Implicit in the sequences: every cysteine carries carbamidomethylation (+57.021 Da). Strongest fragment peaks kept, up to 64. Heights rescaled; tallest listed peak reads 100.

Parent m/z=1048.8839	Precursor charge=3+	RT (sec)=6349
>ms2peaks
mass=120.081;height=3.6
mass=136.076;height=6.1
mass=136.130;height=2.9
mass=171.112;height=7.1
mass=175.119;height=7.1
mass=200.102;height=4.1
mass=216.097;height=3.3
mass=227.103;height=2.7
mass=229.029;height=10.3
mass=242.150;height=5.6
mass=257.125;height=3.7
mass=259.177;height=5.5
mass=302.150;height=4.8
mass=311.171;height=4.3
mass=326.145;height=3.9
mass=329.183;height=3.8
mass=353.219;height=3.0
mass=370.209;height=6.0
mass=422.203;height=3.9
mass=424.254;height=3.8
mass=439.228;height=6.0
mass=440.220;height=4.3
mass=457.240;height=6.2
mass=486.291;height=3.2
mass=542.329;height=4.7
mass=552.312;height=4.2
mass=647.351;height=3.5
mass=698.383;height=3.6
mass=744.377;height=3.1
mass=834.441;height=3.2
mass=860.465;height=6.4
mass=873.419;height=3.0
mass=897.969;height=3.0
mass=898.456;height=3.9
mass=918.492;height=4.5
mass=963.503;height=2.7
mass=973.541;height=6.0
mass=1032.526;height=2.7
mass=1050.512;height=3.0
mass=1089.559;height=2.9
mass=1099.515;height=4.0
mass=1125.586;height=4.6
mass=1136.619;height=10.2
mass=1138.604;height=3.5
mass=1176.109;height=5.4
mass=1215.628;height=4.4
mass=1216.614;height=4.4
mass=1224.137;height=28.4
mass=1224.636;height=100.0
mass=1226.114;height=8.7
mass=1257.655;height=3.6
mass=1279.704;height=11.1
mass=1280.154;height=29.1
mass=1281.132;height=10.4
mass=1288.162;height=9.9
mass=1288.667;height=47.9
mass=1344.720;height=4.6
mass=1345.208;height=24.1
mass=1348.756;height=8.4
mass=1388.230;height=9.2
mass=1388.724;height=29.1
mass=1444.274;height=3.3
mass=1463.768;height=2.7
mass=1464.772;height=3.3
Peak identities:
- y1 +R, 175.119
- y5, 647.351
- y7 +NV, 860.465
- y8 +L, 973.541
- y9 +Y, 1136.619
- y11 +LV, 1348.756
- y12 +D, 1463.768
- y15²⁺ +RTD, 918.492
- y17²⁺ +LD, 1032.526
- y18²⁺ +N, 1089.559
- y21²⁺ +PTA, 1224.137
- y22²⁺ +Q, 1288.162
- y23²⁺ +I, 1344.720
- y24²⁺ +S, 1388.230
- b2 +LG, 171.112
- b3 +A, 242.150
- b4 +Q, 370.209
- b5 +S, 457.240
- b7 +IQ, 698.383
- y21-NH3²⁺, 1215.628
- b5-H2O, 439.228
- b5-NH3, 440.220
- b6-H2O, 552.312
- internal-GAQ, 257.125
- internal-QSI-H2O, 311.171
- internal-QSI, 329.183
- imm Y, 136.076
- y24²⁺ iso1, 1388.724
- y12 iso1, 1464.772
Leading candidate: LGAQSIQPTANLDRTDDLVYLNVMELVR
Certainty: 99%
Alternatives: none
PTMs: none | Monoisotopic mass: 3143.6285 Da | Mass error: +0.4 ppm | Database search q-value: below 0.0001 | Protein's organism: Homo sapiens | Residues the ladder does not order: L1-G2, P8-A10, L12-D13, R14-D16, L18-V19, N22-V23, M24-V27

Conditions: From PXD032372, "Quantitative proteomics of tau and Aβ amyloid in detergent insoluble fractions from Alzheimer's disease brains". This one is from Homo sapiens. Conditions of this sample: material: frontal cortex; clinical group: Alzheimer's disease. Proteolytic enzyme: trypsin. Run on Orbitrap Eclipse, fragmented with HCD.